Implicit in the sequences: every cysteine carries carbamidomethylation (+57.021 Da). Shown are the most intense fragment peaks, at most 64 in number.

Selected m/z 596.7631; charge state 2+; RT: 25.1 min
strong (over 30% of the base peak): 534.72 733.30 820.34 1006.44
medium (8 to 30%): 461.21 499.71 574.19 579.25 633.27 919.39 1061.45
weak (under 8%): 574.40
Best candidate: WSVSGDREDAA, 0.90
Mods: none
Formula: C49H73N15O20
Calculated mass: 1191.5156 Da
Cleavages seen: 4 of 10
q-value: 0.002
Observed mass: 1191.512 Da
Termini: one end was not made by the enzyme
Residues the ladder does not order: G5-A11
Fragment ions: 733.30 y7, 820.34 y8, 919.39 y9, 1006.44 y10

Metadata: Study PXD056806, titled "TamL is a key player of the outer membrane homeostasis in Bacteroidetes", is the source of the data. The origin of the sample is Flavobacterium johnsoniae. Sample conditions: medium: CYE medium. Proteins were proteolysed with trypsin. MS instrument: timsTOF Pro.